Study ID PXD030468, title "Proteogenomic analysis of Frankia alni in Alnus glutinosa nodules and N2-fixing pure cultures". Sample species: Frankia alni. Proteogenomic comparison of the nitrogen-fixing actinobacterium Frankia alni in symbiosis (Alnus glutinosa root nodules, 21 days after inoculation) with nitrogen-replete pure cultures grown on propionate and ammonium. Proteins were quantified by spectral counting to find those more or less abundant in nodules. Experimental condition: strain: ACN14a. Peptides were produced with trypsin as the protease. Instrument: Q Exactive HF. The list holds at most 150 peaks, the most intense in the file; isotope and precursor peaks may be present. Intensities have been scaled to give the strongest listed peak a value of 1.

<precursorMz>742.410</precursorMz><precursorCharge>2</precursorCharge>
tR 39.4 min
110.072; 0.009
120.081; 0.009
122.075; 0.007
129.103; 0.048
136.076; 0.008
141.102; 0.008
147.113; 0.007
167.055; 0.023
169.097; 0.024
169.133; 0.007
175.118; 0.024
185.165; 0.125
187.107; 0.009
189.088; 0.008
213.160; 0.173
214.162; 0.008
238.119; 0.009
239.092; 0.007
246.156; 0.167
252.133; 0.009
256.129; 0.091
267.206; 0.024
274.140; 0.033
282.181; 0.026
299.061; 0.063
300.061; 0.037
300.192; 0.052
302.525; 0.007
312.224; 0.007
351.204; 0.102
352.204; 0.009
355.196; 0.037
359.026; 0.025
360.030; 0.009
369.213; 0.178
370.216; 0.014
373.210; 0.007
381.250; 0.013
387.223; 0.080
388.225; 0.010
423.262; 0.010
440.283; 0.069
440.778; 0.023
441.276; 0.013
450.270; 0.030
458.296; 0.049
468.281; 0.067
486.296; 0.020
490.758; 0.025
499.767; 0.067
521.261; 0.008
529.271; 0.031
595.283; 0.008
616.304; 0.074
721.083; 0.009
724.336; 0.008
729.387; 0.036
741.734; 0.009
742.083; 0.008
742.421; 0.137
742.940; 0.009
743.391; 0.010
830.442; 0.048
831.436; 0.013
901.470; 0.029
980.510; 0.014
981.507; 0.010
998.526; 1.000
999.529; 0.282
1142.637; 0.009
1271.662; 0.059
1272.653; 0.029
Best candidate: LVSSVPATISPADAR (prob. 0.99)
Elemental formula: C64H110N18O22 | Monoisotopic mass: 1482.8042 Da | Bonds covered: 11 of 14 | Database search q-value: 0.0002 | Protein: SnoaL-like domain-containing protein (FRAAL4373, Q0RHL1) | Protein positions: 14-28 | Species: Frankia alni | Order taken from the database: L1-V2, P11-D13
Fragment ions:
mz,ion
998.526,y10
999.529,y10 iso1
369.213,b4-18
213.160,b2
246.156,y2
185.165,a2
256.129,SPA internal
387.223,b4
616.304,y6
468.281,b5-18
499.767,y10(2+)
1271.662,y13
300.192,b3
458.296,a5
830.442,y8
355.196,SVPA internal
729.387,y7
274.140,VSS internal
529.271,y5
901.470,y9
282.181,b3-18
490.758,y10-18(2+)
175.118,y1
169.097,PA internal
486.296,b5
370.216,b4-18 iso1
980.510,y10-18
981.507,y10-18 iso1
388.225,b4 iso1
187.107,VS internal
238.119,SPA-18 internal
214.162,b2 iso1
141.102,PA-28 internal
373.210,VSSV internal